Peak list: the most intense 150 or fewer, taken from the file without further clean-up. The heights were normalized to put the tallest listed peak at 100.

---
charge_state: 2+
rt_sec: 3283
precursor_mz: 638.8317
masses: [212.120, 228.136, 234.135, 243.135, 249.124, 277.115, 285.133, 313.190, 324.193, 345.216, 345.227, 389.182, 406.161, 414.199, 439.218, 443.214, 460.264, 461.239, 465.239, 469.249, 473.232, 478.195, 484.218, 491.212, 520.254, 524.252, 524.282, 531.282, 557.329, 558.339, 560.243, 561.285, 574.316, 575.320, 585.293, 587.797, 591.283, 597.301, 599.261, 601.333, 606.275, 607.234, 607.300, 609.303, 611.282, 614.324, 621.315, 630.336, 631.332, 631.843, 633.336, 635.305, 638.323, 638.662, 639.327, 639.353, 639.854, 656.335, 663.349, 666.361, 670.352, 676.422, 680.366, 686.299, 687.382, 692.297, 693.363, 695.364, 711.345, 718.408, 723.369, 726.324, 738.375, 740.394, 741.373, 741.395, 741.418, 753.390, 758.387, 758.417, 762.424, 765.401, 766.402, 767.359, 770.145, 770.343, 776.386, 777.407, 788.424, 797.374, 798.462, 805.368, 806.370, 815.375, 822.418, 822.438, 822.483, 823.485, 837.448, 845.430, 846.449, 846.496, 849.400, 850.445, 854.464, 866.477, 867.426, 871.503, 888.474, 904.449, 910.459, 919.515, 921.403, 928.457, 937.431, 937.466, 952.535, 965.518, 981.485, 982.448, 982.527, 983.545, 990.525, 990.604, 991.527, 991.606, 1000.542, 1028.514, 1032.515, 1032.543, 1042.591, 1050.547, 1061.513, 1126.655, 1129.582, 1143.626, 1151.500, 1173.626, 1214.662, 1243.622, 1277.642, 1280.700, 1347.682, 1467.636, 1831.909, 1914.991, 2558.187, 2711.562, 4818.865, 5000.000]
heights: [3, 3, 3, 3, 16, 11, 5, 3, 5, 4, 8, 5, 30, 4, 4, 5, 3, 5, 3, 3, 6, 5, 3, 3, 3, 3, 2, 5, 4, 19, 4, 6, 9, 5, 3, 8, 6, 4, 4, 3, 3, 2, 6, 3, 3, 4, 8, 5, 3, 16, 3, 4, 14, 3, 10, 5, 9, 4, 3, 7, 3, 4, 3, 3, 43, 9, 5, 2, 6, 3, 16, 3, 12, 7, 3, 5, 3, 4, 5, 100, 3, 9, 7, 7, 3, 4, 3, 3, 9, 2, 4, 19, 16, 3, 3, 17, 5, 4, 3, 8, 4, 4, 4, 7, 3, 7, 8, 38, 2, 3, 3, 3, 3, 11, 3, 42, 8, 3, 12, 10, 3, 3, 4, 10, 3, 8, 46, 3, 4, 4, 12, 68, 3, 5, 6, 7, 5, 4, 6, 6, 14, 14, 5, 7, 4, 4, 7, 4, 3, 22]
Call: FEEIAENVLGR
Estimated confidence: 99%
Modified residues: none; Molecular formula: C56H89N15O19; Calculated mass: 1275.6459 Da; Matched intensity: 30%; Bond coverage: 7 of 10; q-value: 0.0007; Precursor neutral mass: 1275.649 Da; Residues whose order the peaks leave open: N7-V8, L9-R11
Peak annotations: 249.12 [a2] | 277.12 [b2] | 345.23 [y3] | 406.16 [b3] | 414.20 [internal AENV] | 443.21 [internal EEIA] | 558.34 [y5] | 670.35 [y6-NH3] | 687.38 [y6] | 740.39 [y7-H2O] | 741.40 [y7-H2O isotope] | 758.42 [y7] | 854.46 [y8-NH3] | 871.50 [y8] | 982.53 [y9-H2O] | 1000.54 [y9] | 1028.51 [b9-NH3] | 1129.58 [y10]

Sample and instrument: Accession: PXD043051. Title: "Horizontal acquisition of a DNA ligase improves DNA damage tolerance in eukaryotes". Species: Adineta vaga. Protease for the digest: trypsin. Acquisition was done on timsTOF Pro.